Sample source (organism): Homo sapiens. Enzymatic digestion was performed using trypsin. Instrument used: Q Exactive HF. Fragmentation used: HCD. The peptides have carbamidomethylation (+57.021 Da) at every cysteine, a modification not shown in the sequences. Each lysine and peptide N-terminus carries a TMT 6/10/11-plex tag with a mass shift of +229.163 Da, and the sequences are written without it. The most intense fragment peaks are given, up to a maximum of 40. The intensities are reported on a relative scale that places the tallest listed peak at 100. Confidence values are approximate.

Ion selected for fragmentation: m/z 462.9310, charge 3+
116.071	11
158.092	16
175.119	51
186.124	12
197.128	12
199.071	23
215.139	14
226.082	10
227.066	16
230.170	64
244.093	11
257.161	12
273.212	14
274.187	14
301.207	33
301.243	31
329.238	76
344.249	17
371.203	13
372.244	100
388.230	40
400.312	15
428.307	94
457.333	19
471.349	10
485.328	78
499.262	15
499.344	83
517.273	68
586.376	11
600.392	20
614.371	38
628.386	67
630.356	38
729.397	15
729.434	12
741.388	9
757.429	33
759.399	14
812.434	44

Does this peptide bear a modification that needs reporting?
No modifications to list.

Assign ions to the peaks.
428.307 (b2); 499.344 (b3); 329.238 (b1); 517.273 (y4); 628.386 (b4); 230.170 (cleaved tag); 175.119 (y1); 388.230 (y3); 630.356 (y5); 757.429 (b5); 301.243 (a1); 600.392 (a4); 158.092 (y1-NH3); 499.262 (y4-H2O); 400.312 (a2); 759.399 (y6); 274.187 (y2); 371.203 (y3-NH3); 257.161 (y2-NH3); 729.434 (a5); 244.093 (internal EN); 226.082 (internal EN-H2O); 471.349 (a3); 741.388 (y6-H2O)

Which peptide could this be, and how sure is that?
VVAEELENVR (0.99)

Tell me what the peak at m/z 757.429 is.
Ion b5 is the peak at m/z 757.429: the first 5 residues (VVAEE), charge 1+.

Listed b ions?
b1, b2, b3, b4 and b5.